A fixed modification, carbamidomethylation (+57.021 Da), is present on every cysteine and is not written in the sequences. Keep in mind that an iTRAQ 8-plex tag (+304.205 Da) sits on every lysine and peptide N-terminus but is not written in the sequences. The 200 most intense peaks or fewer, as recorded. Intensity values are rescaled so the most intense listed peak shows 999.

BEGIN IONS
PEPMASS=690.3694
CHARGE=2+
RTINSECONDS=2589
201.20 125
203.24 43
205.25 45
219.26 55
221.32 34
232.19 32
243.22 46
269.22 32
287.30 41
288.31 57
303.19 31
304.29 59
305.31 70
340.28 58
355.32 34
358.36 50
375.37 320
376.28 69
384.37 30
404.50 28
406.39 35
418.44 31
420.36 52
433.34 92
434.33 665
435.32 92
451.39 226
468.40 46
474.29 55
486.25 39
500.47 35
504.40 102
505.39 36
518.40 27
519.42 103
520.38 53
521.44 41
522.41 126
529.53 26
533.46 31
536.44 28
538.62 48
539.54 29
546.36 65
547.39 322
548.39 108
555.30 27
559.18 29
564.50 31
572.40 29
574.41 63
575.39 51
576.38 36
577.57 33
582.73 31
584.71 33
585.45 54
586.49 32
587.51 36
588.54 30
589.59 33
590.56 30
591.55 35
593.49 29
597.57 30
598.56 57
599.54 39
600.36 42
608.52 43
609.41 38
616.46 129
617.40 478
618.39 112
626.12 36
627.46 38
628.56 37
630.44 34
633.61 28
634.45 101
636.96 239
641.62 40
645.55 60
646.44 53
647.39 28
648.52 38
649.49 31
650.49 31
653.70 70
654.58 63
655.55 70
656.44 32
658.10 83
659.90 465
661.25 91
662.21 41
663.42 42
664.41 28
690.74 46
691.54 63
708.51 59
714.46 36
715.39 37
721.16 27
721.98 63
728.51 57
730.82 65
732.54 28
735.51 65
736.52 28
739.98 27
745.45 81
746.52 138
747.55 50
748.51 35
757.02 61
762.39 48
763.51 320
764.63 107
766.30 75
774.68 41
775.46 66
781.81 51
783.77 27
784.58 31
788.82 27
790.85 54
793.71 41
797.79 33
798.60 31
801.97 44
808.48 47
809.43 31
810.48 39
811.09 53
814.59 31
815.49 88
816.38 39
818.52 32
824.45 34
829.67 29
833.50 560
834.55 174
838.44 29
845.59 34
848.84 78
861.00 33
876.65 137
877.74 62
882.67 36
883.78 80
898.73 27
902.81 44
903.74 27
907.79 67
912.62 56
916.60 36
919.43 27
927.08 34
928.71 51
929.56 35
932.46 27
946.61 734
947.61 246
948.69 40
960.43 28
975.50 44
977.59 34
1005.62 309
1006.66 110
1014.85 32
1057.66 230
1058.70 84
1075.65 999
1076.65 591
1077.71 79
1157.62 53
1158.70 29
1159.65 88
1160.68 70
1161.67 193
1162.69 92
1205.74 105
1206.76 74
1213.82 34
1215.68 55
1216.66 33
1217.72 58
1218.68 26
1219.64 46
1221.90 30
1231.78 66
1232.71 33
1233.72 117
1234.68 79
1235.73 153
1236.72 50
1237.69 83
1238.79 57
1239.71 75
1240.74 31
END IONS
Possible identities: {"ELSELEAER": 0.99}
Mods: only the fixed ones
Calculated monoisotopic mass: 1378.7247 Da
Precursor error: -0.3 ppm
Explained intensity: 37%
Backbone bonds with an ion: 8 of 8
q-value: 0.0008
From protein: Coiled-coil domain containing 88C (Ccdc88c, A0A8I5ZTX2)
Neutral mass: 1378.724 Da
Residues whose order the peaks leave open: none
Peaks accounted for: 304.29 y2, 375.37 y3, 376.28 y3 isotope, 406.39 a1, 434.33 b1, 435.32 b1 isotope, 504.40 y4, 505.39 y4 isotope, 519.42 a2, 547.39 b2, 548.39 b2 isotope, 616.46 b3-H2O, 617.40 y5, 618.39 y5 isotope, 634.45 b3, 745.45 b4-H2O, 746.52 y6, 747.55 y6 isotope, 763.51 b4, 764.63 b4 isotope, 815.49 y7-H2O, 833.50 y7, 834.55 y7 isotope, 876.65 b5, 877.74 b5 isotope, 946.61 y8, 947.61 y8 isotope, 1005.62 b6, 1006.66 b6 isotope, 1205.74 b8, 1206.76 b8 isotope

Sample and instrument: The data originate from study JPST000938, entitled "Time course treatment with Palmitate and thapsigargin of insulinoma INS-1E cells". The sample analysed here came from Rattus rattus. Conditions of this sample: material: INS-1E insulinoma cells; strain: INS-1E. Peptides were generated by digestion with trypsin. Spectra were acquired by CID fragmentation; the instrument was LTQ Orbitrap Velos. The fragment scans are low resolution (about ±0.5 m/z).